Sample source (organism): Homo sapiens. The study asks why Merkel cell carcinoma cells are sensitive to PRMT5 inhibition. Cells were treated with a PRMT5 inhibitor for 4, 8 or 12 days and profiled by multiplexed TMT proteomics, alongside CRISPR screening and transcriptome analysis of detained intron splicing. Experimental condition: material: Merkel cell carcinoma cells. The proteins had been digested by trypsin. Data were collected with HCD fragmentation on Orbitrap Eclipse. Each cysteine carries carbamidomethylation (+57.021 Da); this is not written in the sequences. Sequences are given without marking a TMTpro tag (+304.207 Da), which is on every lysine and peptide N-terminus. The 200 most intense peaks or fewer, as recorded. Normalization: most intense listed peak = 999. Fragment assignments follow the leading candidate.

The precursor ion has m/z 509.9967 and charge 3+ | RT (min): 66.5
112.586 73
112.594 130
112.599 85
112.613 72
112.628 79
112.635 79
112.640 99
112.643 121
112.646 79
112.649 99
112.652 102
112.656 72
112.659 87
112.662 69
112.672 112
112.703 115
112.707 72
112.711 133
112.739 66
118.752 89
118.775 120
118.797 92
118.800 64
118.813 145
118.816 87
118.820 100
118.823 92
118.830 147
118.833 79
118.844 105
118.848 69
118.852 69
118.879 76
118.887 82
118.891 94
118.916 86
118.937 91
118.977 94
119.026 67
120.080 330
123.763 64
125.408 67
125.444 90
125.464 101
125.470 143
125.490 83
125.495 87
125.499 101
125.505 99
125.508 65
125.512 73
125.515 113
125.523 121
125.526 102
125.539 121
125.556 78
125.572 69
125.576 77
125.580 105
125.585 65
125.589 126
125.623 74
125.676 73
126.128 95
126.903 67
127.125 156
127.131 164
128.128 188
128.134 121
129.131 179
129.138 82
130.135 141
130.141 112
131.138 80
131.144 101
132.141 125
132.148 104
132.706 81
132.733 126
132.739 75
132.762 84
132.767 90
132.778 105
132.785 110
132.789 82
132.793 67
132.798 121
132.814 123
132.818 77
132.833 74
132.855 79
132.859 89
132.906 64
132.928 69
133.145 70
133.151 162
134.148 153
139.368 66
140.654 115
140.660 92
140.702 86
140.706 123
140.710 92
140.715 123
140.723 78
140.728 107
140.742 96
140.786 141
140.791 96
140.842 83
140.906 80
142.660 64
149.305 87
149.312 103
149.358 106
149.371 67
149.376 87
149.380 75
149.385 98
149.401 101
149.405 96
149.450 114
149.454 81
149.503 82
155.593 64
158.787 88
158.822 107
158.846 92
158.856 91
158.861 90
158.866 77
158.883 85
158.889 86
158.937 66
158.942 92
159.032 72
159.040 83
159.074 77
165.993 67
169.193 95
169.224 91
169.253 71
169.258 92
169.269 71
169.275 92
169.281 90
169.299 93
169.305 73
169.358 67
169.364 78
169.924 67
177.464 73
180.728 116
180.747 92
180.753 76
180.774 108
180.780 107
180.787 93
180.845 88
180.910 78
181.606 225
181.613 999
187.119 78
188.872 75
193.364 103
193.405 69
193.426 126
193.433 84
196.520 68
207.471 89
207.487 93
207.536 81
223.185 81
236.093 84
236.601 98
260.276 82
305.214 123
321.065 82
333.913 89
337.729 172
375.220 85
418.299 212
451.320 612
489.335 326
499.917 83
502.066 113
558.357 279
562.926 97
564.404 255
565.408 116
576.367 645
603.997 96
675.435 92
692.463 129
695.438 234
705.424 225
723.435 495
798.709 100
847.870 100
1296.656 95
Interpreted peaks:
y1 +K 451.320
y2 +L 564.404
y3 +Q 692.463
b1 +I 418.299
b2 +A 489.335
b3 +S 576.367
b4 +F 723.435
y3-NH3 675.435
b3-H2O 558.357
b4-H2O 705.424
a4 695.438
immonium F 120.080
tag ion 305.214
reporter ion 126.128
reporter ion 127.125
reporter ion 127.131
reporter ion 128.128
reporter ion 128.134
reporter ion 129.131
reporter ion 129.138
reporter ion 130.135
reporter ion 130.141
reporter ion 131.138
reporter ion 131.144
reporter ion 132.141
reporter ion 132.148
reporter ion 133.145
reporter ion 133.151
reporter ion 134.148
y2 isotope 565.408
Proposed peptides:
- IASFLQLK - firm
Monoisotopic mass: 1526.9681 Da; Error: +0.1 ppm; Explained intensity: 27%; Cleavages seen: 7 of 7; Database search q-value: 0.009; Protein match: Probable helicase with zinc finger domain (HELZ, P42694); Location: 64-71; Precursor neutral mass: 1526.968 Da; Residues the ladder does not order: none